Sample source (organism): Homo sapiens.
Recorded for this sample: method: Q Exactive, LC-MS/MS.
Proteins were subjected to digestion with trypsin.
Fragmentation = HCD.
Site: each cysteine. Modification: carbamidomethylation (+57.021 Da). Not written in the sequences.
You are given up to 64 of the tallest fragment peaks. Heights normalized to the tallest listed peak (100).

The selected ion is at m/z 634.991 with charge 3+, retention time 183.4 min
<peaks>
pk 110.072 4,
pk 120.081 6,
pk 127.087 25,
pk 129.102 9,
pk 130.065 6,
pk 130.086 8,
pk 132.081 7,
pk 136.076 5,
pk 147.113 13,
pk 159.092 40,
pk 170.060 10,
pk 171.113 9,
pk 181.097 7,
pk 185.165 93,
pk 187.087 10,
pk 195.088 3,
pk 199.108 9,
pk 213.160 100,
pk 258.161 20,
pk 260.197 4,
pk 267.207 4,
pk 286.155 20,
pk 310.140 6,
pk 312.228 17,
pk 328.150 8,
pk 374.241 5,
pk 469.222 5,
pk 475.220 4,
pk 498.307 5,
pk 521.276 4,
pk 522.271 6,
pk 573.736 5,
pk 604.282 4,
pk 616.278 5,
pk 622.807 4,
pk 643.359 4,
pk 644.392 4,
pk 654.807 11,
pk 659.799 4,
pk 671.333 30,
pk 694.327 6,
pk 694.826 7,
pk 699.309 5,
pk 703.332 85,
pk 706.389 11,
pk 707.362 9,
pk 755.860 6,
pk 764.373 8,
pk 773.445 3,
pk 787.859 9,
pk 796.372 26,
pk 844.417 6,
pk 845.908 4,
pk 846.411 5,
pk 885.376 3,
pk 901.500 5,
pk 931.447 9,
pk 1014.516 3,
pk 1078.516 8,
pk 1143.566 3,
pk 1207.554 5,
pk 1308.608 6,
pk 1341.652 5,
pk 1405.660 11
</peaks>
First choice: VLVWPTEFSHWM(+15.99)NIK
Probability: 99%
PTMs: oxidation on M12
Backbone bonds with an ion: 13 of 14
From protein: UDP-glucuronosyltransferase 2B4 (UGT2B4, P06133)
Protein positions: 26-40
Taxon: Homo sapiens
Order not shown by the fragments: V1-L2
Peak annotations: b2 213.16 | a2 185.17 | y11++ 703.33 | imm. W 159.09 | y11-CH4SO++ 671.33 | y12++ 796.37 | internal-VW-CO 258.16 | internal-VW 286.16 | b3 312.23 | y1 147.11 | y10++ 654.81 | y11 1405.66 | y1-H2O 129.10 | y7 931.45 | internal-PT-CO 171.11 | y5 707.36 | internal-PT 199.11 | y12-NH3++ 787.86 | y12-CH4SO++ 764.37 | y1-NH3 130.09 | internal-PTE 328.15 | y8 1078.52 | internal-PT-H2O 181.10 | y11-NH3++ 694.83 | y11-H2O++ 694.33 | imm. F 120.08 | internal-PTE-H2O 310.14 | y6 844.42 | y10 1308.61 | b4 498.31 | y11-CH4SO 1341.65 | y9 1207.55 | y13++ M+1 846.41 | internal-PTEFSH 699.31 | y3 374.24 | y4 521.28 | y2 260.20 | y9++ 604.28 | imm. H 110.07 | y5-CH4SO 643.36 | y10-CH4SO++ 622.81 | internal-PTEF 475.22 | y13++ 845.91 | y9-CH4SO 1143.57 | y8-CH4SO 1014.52